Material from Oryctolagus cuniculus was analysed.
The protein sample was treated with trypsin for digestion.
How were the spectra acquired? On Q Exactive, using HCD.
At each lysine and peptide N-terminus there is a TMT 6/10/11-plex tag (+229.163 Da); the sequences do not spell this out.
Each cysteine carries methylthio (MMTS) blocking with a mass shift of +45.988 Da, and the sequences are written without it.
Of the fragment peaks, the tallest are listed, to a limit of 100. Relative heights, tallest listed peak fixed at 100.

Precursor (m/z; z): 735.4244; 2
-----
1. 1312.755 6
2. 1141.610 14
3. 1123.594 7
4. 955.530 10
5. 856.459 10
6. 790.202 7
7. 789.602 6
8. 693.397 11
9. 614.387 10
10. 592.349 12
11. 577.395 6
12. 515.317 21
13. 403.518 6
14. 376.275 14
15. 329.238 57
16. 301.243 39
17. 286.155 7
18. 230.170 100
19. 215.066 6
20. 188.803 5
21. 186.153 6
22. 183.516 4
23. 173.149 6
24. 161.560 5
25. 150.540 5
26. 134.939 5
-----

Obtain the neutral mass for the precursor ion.
The calculation (m/z − 1.00728) × 2 returns 1468.834 Da.

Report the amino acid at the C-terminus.
K (lysine).

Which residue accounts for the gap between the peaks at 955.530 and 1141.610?
The observed gap, 186.080, agrees with the residue mass of tryptophan (W), 186.079.

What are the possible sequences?
* VWVYTSEK [near certain, 99%]

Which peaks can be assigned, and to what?
whole tag at 230.17; internal-WV at 286.16; a1 at 301.24; b1 at 329.24; y1 at 376.28; b2 at 515.32; y3 at 592.35; b3 at 614.39; y4 at 693.40; y5 at 856.46; y6 at 955.53; y7-H2O at 1123.59; y7 at 1141.61

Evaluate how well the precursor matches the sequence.
Error +0.7 ppm vs. calculated m/z 735.4239.

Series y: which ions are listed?
y1, y3, y4, y5, y6 and y7.

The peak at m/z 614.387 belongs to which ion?
The ion b3 accounts for m/z 614.387: the first 3 residues (VWV), charge 1+.